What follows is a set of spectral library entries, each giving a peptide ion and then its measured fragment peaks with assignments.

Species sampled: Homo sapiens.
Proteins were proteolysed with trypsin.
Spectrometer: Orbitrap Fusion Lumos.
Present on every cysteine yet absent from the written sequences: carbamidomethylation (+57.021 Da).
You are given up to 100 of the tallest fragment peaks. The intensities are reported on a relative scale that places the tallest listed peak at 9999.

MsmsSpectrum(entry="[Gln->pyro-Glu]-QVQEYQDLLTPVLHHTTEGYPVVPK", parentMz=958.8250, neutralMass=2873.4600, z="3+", peak_mz=[169.133,178.217,183.112,190.122,197.128,209.128,211.107,215.139,226.155,228.134,229.117,240.097,241.081,244.092,244.165,258.108,265.116,275.102,284.514,292.129,296.198,311.172,339.166,342.202,343.233,357.177,362.367,375.165,390.131,404.150,407.157,421.175,440.210,466.982,468.209,518.189,520.240,539.357,554.284,568.283,603.277,605.309,618.806,631.274,657.384,666.342,682.847,717.885,789.397,830.956,837.460,874.359,879.472,879.993,887.974,930.474,935.496,944.518,983.508,989.523,992.042,1001.042,1001.560,1050.057,1058.579,1059.080,1090.571,1114.103,1121.540,1122.570,1123.103,1135.564,1136.547,1144.613,1146.589,1204.137,1227.636,1236.605,1237.648,1257.680,1269.168,1331.674,1332.682,1349.693,1364.694,1430.749,1431.729,1477.780,1531.785,1532.791,1577.780,1673.903,1706.874,1774.952], relInt=[993,1116,1274,223,1487,328,940,417,1698,449,394,392,1968,736,9999,4397,344,276,264,556,870,953,7680,415,849,711,272,280,305,274,1341,576,512,308,7294,295,366,1295,497,440,508,487,507,1908,358,500,437,323,490,333,1627,1420,589,356,1670,336,482,881,370,500,410,560,727,337,887,1272,601,691,405,860,779,1568,571,364,430,613,1066,887,479,331,497,552,590,560,988,1717,872,438,600,769,477,1069,356,433], ion=["internal PV-CO","","a2","","internal PV","","b2","internal LT","y2-H2O","internal VQ","internal DL","internal QE-H2O","","internal QD","y2","internal QE","","","","internal YQ","internal PVV","a3","b3","internal DLL","y3","internal VQE","","","","","internal YQD","internal QEY","","","b4","","internal VQEY","y5","","","a5","y11-H2O++","","b5","","","y12++","","","","y15++","b7","y16-NH3++","","y16++","","","y17++","","y9","","","","y19-NH3++","y19++","y19++ M+1","y10","y20-NH3++","","","","","","","","y21++","y11","","","","","","y23++","","y12","","","y13","","","","y15","","y16"])
Probability: 0.99

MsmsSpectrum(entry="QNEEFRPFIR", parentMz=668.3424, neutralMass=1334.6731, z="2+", peak_mz=[120.081,126.055,129.102,138.055,158.092,159.112,168.065,175.119,181.060,186.076,187.107,198.088,200.140,204.087,209.056,225.098,226.082,243.109,262.152,271.176,274.118,287.150,288.204,327.131,338.099,354.139,355.127,372.151,418.250,428.228,449.135,467.141,482.773,483.190,484.168,515.297,532.325,547.293,595.797,596.304,604.314,609.802,624.364,629.324,638.331,638.823,642.316,647.345,650.342,650.827,651.433,659.339,659.836,671.398,704.443,776.390,786.353,787.337,804.365,805.357,818.465,835.496,858.380,875.467,895.949,947.506,964.533,981.466,1003.459,1031.466,1032.447,1033.537,1035.492,1036.515,1037.547,1048.460,1076.551,1096.496,1109.552,1110.583,1115.555,1116.550,1133.573,1144.549,1148.580,1161.563,1179.576,1190.586,1312.672,1314.689], relInt=[182,211,205,535,244,217,157,2874,158,153,157,293,132,386,117,288,328,313,181,209,105,119,116,151,229,204,396,223,1265,117,138,172,711,180,320,242,2203,169,153,184,201,181,378,378,157,165,362,137,127,1702,141,7147,9999,531,102,159,184,347,529,200,970,281,151,207,122,665,159,138,122,338,139,162,244,130,137,195,756,124,194,120,232,274,1004,322,121,1074,290,260,570,234], ion=["imm. F","","","","y1-NH3","","","y1","","","","","","","","b2-H2O","b2-NH3","b2","","y2-NH3","","","y2","","","b3-H2O","b3-NH3","b3","y6++","","","","y7++","","b4-NH3","y4-NH3","y4","y8++","y9-NH3++","y9-NH3++ M+1","y9++","","","","","","","","","","","prec-H2O++","prec-NH3++","y5-NH3","","","b6-H2O","b6-NH3","b6","","y6-NH3","y6","","","","y7-NH3","y7","","","b8-NH3","","","","","","","y8-NH3","","","","","","a9","b9-NH3","","b9","","y9-NH3","",""])
Probability: 0.99